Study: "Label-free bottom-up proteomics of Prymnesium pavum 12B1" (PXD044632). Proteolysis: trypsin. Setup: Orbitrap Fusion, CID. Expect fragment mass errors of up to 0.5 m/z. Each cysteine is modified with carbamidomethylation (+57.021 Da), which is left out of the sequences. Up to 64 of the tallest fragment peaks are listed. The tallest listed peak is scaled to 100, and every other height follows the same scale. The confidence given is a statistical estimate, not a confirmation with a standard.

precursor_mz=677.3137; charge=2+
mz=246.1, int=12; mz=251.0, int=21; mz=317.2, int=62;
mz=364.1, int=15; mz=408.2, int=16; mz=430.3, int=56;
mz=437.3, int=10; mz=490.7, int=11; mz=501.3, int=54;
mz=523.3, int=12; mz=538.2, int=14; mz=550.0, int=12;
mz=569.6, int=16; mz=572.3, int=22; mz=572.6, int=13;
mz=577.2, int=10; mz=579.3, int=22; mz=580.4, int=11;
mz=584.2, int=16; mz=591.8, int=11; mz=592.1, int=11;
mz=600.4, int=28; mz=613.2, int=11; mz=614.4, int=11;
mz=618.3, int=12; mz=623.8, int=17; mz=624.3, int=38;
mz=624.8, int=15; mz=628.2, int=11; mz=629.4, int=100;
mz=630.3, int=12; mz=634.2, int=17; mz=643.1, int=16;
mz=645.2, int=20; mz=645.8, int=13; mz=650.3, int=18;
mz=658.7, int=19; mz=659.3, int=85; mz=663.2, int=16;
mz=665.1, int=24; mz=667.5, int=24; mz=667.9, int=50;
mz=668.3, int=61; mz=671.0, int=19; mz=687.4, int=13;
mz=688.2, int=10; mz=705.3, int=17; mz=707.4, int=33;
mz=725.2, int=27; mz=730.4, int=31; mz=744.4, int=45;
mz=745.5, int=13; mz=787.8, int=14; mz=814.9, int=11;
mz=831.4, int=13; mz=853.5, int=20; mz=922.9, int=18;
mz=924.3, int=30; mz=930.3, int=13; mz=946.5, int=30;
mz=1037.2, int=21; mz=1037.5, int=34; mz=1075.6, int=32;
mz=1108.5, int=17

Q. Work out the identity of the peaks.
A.
- 246.1: y2 +AR
- 317.2: y3 +A
- 430.3: y4 +I
- 501.3: y5 +A
- 572.3: y6 +A
- 629.4: y7 +G
- 730.4: y8 +T
- 831.4: y9 +T
- 946.5: y10 +D
- 1075.6: y11 +E
- 408.2: b3 +DYE
- 624.3: b5 +DT
- 725.2: b6 +T
- 924.3: b9 +GAA
- 1037.5: b10 +I
- 1108.5: b11 +A
- 251.0: a2
- 668.3: precursor-H2O 2+
- 630.3: y7 isotope

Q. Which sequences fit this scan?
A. DYEDTTGAAIAAR
Confidence: 0.99